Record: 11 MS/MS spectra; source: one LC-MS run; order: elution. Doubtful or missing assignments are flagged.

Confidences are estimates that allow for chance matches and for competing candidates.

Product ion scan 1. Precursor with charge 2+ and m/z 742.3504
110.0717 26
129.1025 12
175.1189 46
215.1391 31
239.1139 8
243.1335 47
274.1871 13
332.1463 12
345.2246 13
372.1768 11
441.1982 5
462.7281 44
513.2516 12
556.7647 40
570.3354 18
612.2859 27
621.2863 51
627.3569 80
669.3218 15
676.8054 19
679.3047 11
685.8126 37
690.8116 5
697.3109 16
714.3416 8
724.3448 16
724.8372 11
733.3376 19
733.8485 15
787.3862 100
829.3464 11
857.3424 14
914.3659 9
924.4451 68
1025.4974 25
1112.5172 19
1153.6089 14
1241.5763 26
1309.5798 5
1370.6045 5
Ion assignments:
  175.1189 y1
  274.1871 y2
  345.2246 y3
  570.3354 y5
  627.3569 y6
  787.3862 y7
  924.4451 y8
  462.7281 y8^2
  1025.4974 y9
  513.2516 y9^2
  1112.5172 y10
  556.7647 y10^2
  1241.5763 y11
  621.2863 y11^2
  1370.6045 y12
  685.8126 y12^2
  243.1335 b2
  372.1768 b3
  697.3109 b6
  857.3424 b7
  914.3659 b8
  1309.5798 b12
  612.2859 y11-H2O^2
  676.8054 y12-H2O^2
  441.1982 b4-H2O
  679.3047 b6-H2O
  215.1391 a2
  669.3218 a6
  829.3464 a7
  733.3376 parent-H2O^2
  239.1139 int. TH
  110.0717 H immonium
Peptide: IEESTHC(+57.02)GPQAVR (99%)
Backbone bonds with an ion: 11 of 12; Protein match: DNA-directed RNA polymerase I subunit RPA1 (POLR1A, O95602); Precursor neutral mass: 1482.686 Da

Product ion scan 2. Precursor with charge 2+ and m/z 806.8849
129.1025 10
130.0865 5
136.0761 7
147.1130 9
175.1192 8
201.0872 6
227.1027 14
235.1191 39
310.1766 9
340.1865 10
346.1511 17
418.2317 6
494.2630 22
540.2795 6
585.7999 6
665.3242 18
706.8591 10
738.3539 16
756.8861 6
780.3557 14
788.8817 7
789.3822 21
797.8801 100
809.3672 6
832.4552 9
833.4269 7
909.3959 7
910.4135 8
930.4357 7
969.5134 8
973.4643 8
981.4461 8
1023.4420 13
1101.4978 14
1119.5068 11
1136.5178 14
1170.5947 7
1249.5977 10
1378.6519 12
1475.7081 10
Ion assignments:
  147.1130 y1
  310.1766 y2
  494.2630 y4
  665.3242 y6
  780.3557 y7
  909.3959 y8
  1023.4420 y9
  1136.5178 y10
  1249.5977 y11
  1378.6519 y12
  1475.7081 y13
  738.3539 y13^2
  235.1191 b2
  833.4269 b7
  1119.5068 b10
  129.1025 y1-H2O
  130.0865 y1-NH3
  346.1511 b3-H2O
  930.4357 b8-H2O
  1101.4978 b10-H2O
  797.8801 parent-H2O^2
  227.1027 int. PE
  340.1865 int. PEI
  136.0761 Y immonium
Peptide: HPEIINEN(+0.98)GNPSYK (98%)
Backbone bonds with an ion: 11 of 13; Protein match: Thioredoxin domain-containing protein 12 (TXNDC12, O95881); Precursor neutral mass: 1611.755 Da

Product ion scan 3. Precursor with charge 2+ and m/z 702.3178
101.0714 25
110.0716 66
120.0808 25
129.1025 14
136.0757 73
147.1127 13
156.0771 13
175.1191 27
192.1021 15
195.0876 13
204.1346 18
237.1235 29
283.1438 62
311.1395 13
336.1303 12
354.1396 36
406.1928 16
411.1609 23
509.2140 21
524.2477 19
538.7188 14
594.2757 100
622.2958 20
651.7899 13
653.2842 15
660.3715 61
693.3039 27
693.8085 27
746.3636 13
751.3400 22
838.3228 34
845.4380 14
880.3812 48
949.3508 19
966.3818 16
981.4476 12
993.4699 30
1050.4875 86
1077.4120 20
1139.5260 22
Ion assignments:
  175.1191 y1
  509.2140 y4
  622.2958 y5
  751.3400 y6
  880.3812 y7
  993.4699 y8
  1050.4875 y9
  594.2757 y10^2
  651.7899 y11^2
  354.1396 b3
  411.1609 b4
  524.2477 b5
  653.2842 b6
  336.1303 b3-H2O
  693.3039 parent-H2O^2
  693.8085 parent-NH3^2
  195.0876 int. HG
  110.0716 H immonium
Peptide: TDHGLEEISSC(+57.02)R (99%)
Backbone bonds with an ion: 9 of 11; Protein match: STAM-binding protein (STAMBP, O95630); Precursor neutral mass: 1402.621 Da

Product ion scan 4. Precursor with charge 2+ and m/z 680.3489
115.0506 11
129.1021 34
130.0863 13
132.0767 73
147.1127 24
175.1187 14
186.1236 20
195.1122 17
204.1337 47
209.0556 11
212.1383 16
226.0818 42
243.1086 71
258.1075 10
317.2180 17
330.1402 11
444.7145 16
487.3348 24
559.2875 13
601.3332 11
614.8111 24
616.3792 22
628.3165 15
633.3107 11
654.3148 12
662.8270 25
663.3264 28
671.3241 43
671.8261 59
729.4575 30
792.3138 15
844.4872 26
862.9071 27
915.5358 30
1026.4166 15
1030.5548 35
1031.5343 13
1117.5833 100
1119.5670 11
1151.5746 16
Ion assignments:
  147.1127 y1
  487.3348 y4
  616.3792 y5
  729.4575 y6
  844.4872 y7
  1030.5548 y9
  1117.5833 y10
  243.1086 b2
  330.1402 b3
  129.1021 y1-H2O
  130.0863 y1-NH3
  614.8111 y11-NH3^2
  226.0818 b2-NH3
Peptide: NQSDADLEALRK (99%)
Backbone bonds with an ion: 7 of 11; Protein match: Apoptosis-stimulating of p53 protein 2 (TP53BP2, Q13625); Precursor neutral mass: 1358.683 Da

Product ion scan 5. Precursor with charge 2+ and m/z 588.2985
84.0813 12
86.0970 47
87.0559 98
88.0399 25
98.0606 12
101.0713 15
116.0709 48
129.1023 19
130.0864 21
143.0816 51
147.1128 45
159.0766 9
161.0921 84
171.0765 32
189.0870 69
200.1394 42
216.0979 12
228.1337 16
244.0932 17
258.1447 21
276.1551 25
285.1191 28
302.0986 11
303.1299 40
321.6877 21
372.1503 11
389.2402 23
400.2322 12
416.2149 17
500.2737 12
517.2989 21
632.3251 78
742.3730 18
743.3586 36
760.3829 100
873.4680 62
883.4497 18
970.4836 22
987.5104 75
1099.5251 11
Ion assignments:
  147.1128 y1
  276.1551 y2
  389.2402 y3
  517.2989 y4
  632.3251 y5
  760.3829 y6
  873.4680 y7
  987.5104 y8
  189.0870 b2
  303.1299 b3
  416.2149 b4
  129.1023 y1-H2O
  130.0864 y1-NH3
  258.1447 y2-H2O
  500.2737 y4-NH3
  742.3730 y6-H2O
  743.3586 y6-NH3
  970.4836 y8-NH3
  171.0765 b2-H2O
  285.1191 b3-H2O
  161.0921 a2
  200.1394 int. NL-CO
  216.0979 int. TN
  228.1337 int. NL
  244.0932 int. QD
  372.1503 int. QDQ
  84.0813 K-NH3 immonium
  86.0970 L/I immonium
  87.0559 N immonium
  88.0399 D immonium
  101.0713 Q immonium
Peptide: STNLQDQLEK (99%)
Backbone bonds with an ion: 8 of 9; Protein match: Double-stranded RNA-binding protein Staufen homolog 2 (STAU2, Q9NUL3); Precursor neutral mass: 1174.582 Da

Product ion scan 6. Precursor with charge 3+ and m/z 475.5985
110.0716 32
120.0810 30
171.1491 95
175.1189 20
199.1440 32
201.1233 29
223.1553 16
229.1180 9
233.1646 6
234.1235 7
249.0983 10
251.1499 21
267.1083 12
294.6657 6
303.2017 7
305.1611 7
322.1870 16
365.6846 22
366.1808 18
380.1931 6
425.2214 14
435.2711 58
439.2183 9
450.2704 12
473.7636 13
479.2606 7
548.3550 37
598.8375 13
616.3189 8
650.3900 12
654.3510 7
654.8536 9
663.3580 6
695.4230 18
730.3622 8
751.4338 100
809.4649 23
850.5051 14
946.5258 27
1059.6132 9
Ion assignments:
  175.1189 y1
  322.1870 y2
  435.2711 y3
  548.3550 y4
  695.4230 y5
  809.4649 y6
  946.5258 y7
  473.7636 y7^2
  1059.6132 y8
  598.8375 y9^2
  663.3580 y10^2
  229.1180 b2
  366.1808 b3
  479.2606 b4
  616.3189 b5
  730.3622 b6
  365.6846 b6^2
  439.2183 b7^2
  305.1611 y2-NH3
  654.3510 y10-H2O^2
  201.1233 a2
  223.1553 int. HL-CO
  249.0983 int. EH-H2O
  251.1499 int. HL
  267.1083 int. EH
  380.1931 int. EHL
  110.0716 H immonium
  120.0810 F immonium
  654.8536 y10-H2O^2 13C
Peptide: VEHLHNFILFR (99%)
Backbone bonds with an ion: 10 of 10; Protein match: ATP-binding cassette sub-family D member 3 (ABCD3, P28288); Precursor neutral mass: 1423.774 Da

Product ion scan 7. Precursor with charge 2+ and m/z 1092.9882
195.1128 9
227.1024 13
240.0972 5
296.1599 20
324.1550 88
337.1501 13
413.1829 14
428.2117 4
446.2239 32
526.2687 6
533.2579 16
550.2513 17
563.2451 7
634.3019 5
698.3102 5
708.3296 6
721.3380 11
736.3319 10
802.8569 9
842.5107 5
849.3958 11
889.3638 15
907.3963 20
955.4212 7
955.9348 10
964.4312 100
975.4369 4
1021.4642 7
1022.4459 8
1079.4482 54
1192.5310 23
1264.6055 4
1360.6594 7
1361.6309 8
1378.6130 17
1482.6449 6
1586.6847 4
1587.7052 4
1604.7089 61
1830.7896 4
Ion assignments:
  446.2239 y4
  533.2579 y5
  634.3019 y6
  721.3380 y7
  907.3963 y9
  1079.4482 y11
  1192.5310 y12
  1378.6130 y13
  1604.7089 y15
  802.8569 y15^2
  1830.7896 y17
  964.4312 y18^2
  428.2117 y4-H2O
  1586.6847 y15-H2O
  955.4212 y18-H2O^2
  240.0972 b2-NH3
  337.1501 b3-NH3
  563.2451 b5-NH3
  195.1128 int. PP
  227.1024 int. PE
  324.1550 int. PPE
  413.1829 int. PEW
  526.2687 int. PEWI
  550.2513 int. PPEPE
  698.3102 int. PEWIGD
  736.3319 int. PPEPEW
Peptide: QQPPEPEWIGDGESTSPSDK picked at isotope +1 (75%); else Q(+0.98)QPPEPEWIGDGESTSPSDK (10%)
Protein match: ATP-binding cassette sub-family F member 1 (ABCF1, Q8NE71); Precursor neutral mass: 2183.962 Da (M+1 peak)

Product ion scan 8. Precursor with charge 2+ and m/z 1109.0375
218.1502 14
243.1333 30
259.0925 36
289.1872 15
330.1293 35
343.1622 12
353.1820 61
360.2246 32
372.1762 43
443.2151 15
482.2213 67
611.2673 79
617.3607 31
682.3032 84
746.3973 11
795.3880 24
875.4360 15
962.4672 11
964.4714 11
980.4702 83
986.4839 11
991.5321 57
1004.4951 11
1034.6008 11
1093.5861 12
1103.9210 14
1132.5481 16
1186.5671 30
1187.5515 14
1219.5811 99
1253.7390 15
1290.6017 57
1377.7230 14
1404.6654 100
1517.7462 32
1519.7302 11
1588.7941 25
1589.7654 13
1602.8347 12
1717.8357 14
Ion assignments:
  218.1502 y2
  289.1872 y3
  360.2246 y4
  617.3607 y7
  746.3973 y8
  875.4360 y9
  1004.4951 y10
  1132.5481 y11
  1219.5811 y12
  1290.6017 y13
  1404.6654 y14
  1517.7462 y15
  1588.7941 y16
  1717.8357 y17
  980.4702 y19^2
  986.4839 y10-H2O
  353.1820 b3-NH3
  482.2213 b4-NH3
  611.2673 b5-NH3
  682.3032 b6-NH3
  795.3880 b7-NH3
  243.1333 int. LE
  259.0925 int. EE
  330.1293 int. EEA
  372.1762 int. LEE
  443.2151 int. LEEA
Peptide: QQLEEALNASQEEEGSLAAAK picked at isotope +1 (85%)
Backbone bonds with an ion: 15 of 20; Protein match: Cingulin (CGN, Q9P2M7); Precursor neutral mass: 2216.060 Da (M+1 peak)

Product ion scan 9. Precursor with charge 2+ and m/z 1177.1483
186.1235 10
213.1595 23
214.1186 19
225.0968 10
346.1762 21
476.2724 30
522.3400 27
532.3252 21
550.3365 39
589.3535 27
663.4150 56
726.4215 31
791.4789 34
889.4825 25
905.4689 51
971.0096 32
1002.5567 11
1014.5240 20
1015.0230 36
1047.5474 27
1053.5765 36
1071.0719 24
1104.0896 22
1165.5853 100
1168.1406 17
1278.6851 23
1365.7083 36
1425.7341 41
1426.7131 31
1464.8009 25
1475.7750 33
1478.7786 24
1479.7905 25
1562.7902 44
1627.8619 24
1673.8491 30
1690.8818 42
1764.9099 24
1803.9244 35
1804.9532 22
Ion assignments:
  476.2724 y4
  589.3535 y5
  726.4215 y6
  889.4825 y7
  1002.5567 y8
  1475.7750 y13
  1562.7902 y14
  1690.8818 y15
  1803.9244 y16
  971.0096 y17^2
  1014.5240 y18^2
  1071.0719 y19^2
  213.1595 b2
  550.3365 b5
  663.4150 b6
  791.4789 b7
  1464.8009 b14
  1627.8619 b15
  1764.9099 b16
  1047.5474 b19^2
  1104.0896 b20^2
  1673.8491 y15-NH3
  532.3252 b5-H2O
  522.3400 a5
  1168.1406 parent-H2O^2
  225.0968 int. SH
  1015.0230 y18^2 13C
Peptide: LVISHLQSGSESLLYHLSELK (90%)
Backbone bonds with an ion: 14 of 20; Protein match: Anaphase-promoting complex subunit 4 (ANAPC4, Q9UJX5); Precursor neutral mass: 2352.282 Da

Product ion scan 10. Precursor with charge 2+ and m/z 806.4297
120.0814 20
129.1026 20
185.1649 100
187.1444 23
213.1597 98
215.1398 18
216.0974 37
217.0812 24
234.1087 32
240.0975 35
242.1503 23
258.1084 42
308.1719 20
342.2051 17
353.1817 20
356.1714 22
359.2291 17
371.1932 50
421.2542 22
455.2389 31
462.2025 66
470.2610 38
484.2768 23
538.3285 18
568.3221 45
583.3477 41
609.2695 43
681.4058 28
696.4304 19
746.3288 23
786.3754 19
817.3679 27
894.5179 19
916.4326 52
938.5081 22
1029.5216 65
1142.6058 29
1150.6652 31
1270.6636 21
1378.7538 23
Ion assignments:
  234.1087 y2
  462.2025 y4
  609.2695 y5
  746.3288 y6
  817.3679 y7
  916.4326 y8
  1029.5216 y9
  1142.6058 y10
  1270.6636 y11
  213.1597 b2
  342.2051 b3
  470.2610 b4
  583.3477 b5
  696.4304 b6
  1150.6652 b10
  1378.7538 b12
  216.0974 y2-H2O
  217.0812 y2-NH3
  185.1649 a2
  240.0975 int. EQ-H2O
  242.1503 int. QL
  258.1084 int. EQ
  308.1719 int. VAH
  353.1817 int. LEQ-H2O
  356.1714 int. AHF
  371.1932 int. LEQ
  421.2542 int. IVAH
  455.2389 int. VAHF
  484.2768 int. LEQL
  120.0814 F immonium
Peptide: VLEQLIVAHFPMQS (99%)
Backbone bonds with an ion: 10 of 13; Protein match: DNA-dependent protein kinase catalytic subunit (PRKDC, P78527); Precursor neutral mass: 1610.845 Da

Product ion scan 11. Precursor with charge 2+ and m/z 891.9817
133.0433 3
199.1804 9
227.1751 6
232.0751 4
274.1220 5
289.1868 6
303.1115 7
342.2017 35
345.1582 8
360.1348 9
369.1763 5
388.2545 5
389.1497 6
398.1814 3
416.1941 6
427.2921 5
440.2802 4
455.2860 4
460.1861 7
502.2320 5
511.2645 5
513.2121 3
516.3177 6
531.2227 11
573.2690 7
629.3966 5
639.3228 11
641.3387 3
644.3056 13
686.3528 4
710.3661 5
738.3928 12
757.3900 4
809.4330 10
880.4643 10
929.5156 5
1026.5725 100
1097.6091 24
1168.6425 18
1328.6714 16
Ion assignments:
  289.1868 y3
  388.2545 y4
  516.3177 y5
  629.3966 y6
  929.5156 y9
  1026.5725 y10
  1097.6091 y11
  1168.6425 y12
  1328.6714 y13
  227.1751 b2
  342.2017 b3
  455.2860 b4
  686.3528 b6
  757.3900 b7
  199.1804 a2
  427.2921 a4
  232.0751 int. C(+57.02)A
  274.1220 int. LC(+57.02)
  303.1115 int. C(+57.02)AA
  345.1582 int. LC(+57.02)A
  389.1497 int. DLC(+57.02)
  398.1814 int. PGGW
  416.1941 int. LC(+57.02)AA
  460.1861 int. DLC(+57.02)A
  502.2320 int. LDLC(+57.02)
  511.2645 int. PGGWL
  639.3228 int. PGGWLQ
  133.0433 C(cam) immonium
Peptide: LLDLC(+57.02)AAPGGWLQVAAK (99%)
Backbone bonds with an ion: 11 of 16; Protein match: pre-rRNA 2'-O-ribose RNA methyltransferase FTSJ3 (FTSJ3, Q8IY81); Precursor neutral mass: 1781.949 Da

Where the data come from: The sample material stems from Homo sapiens. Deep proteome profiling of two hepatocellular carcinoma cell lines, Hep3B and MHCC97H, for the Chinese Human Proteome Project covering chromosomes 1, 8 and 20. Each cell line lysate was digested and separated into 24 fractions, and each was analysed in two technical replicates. Experimental condition: run type: fraction series; strain: Hep3B; material: cells; health: hepatocellular carcinoma; method: Q Exactive, data-dependent LC-MS/MS; fraction: fraction 18. Fragmentation = HCD.